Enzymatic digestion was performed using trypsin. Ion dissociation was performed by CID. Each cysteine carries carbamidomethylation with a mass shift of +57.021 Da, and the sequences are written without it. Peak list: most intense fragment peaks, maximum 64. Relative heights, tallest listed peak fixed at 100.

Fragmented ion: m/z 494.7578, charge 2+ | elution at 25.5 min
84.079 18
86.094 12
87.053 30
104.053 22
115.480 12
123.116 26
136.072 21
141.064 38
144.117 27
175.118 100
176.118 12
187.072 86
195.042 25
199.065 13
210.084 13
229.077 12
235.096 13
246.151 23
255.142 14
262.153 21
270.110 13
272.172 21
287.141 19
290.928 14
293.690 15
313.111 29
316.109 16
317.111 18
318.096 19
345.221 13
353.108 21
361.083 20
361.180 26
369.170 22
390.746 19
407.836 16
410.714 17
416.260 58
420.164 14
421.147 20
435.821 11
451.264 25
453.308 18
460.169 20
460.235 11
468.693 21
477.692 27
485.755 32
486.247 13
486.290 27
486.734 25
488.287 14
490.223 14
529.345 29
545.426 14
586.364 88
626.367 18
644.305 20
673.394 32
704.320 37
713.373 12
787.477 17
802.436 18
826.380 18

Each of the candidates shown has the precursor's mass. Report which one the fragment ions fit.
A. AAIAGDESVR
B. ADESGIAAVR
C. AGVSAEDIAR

Final answer: B, ADESGIAAVR.

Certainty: secure
Matched peaks:
y1: 175.118
y6: 586.364
b2: 187.072
y4: 416.260
y7: 673.394
precursor-H2O^2+: 485.755
y5: 529.345
b5: 460.169
y8: 802.436
b3: 316.109
y6^2+: 293.690
precursor-NH3^2+: 486.247
y3: 345.221
imm(L/I): 86.094